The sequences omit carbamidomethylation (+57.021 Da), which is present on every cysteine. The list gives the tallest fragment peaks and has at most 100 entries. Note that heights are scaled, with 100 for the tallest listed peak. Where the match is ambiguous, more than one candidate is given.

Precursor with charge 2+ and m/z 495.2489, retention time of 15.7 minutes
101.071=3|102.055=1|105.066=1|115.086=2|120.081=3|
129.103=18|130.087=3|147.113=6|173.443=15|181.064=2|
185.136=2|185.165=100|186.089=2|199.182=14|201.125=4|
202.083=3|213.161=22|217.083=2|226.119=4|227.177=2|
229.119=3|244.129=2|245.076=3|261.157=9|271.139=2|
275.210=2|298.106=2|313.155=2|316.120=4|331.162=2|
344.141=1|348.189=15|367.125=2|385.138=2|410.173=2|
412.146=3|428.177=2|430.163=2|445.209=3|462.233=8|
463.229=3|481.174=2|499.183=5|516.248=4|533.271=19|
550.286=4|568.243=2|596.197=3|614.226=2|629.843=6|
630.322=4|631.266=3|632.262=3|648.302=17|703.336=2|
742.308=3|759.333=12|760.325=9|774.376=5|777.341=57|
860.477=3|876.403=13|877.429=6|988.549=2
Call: LVEDANSNK [near certain, 99%]
Protein: Heavy metal translocating P-type ATPase (HMPREF0397_1123, D5RD38)
Protein positions: 326-334
Organism: Fusobacterium nucleatum
Residues the ladder does not order: none
Matched peaks: 102.055 imm E, 129.103 y1-18, 130.087 y1-17, 147.113 y1, 185.165 a2, 186.089 int. AN, 201.125 int. VE-28, 202.083 int. NS, 213.161 b2, 217.083 int. ED-28, 229.119 int. VE, 244.129 y2-17, 245.076 int. ED, 261.157 y2, 331.162 y3-17, 348.189 y3, 445.209 y4-17, 462.233 y4, 516.248 y5-17, 533.271 y5, 631.266 y6-17, 648.302 y6, 759.333 y7-18, 777.341 y7, 876.403 y8

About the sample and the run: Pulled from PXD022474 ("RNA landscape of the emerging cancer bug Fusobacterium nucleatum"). This sample is of Fusobacterium nucleatum subsp. nucleatum ATCC 23726 origin. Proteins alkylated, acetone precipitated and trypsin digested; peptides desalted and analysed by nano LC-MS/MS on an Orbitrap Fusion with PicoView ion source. Sample details: strain: ATCC 23726. Digestion protease: trypsin. Instrument: Orbitrap Fusion (fragmentation by HCD).